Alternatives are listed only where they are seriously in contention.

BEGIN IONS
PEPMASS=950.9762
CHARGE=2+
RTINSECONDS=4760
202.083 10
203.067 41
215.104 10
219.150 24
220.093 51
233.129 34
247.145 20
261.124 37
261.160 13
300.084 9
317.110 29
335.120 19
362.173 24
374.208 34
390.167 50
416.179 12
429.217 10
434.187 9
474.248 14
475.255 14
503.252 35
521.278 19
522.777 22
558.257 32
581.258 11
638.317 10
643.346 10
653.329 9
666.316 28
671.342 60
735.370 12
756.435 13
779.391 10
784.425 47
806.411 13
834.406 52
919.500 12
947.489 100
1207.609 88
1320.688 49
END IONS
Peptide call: IPAPYEIYPYLFVDSN (very strong)
Error: +4.4 ppm; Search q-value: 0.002; From protein: Basic juvenile hormone-suppressible protein 1 (LOC113509921, A0A6J1WF64); Residues: 166-181; Termini: one end was not made by the enzyme
What each peak is: y2-H2O 202.083 | y2-NH3 203.067 | int(VD) 215.104 | int(FV-CO) 219.150 | y2 220.093 | int(PY-CO) 233.129 | int(FV) 247.145 | int(PY) 261.124 | int(LF) 261.160 | y3-H2O 317.110 | y3 335.120 | int(FVD) 362.173 | int(IYP) 374.208 | int(PYE) 390.167 | y4-H2O 416.179 | int(PAPY) 429.217 | y4 434.187 | int(LFVD) 475.255 | int(PYEI) 503.252 | int(PYLF) 521.278 | int(PAPYE) 558.257 | y5 581.258 | a6 643.346 | b6-H2O 653.329 | int(PYEIY) 666.316 | b6 671.342 | int(PYLFVD) 735.370 | a7 756.435 | b7 784.425 | a8 919.500 | b8 947.489 | b10 1207.609 | b11 1320.688

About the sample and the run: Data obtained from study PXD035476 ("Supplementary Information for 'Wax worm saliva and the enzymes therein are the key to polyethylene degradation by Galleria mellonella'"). Biological source: Galleria mellonella. The sample: material: saliva; time: larva; medium: beeswax. Proteins were proteolysed with trypsin. The instrument used was Q Exactive HF.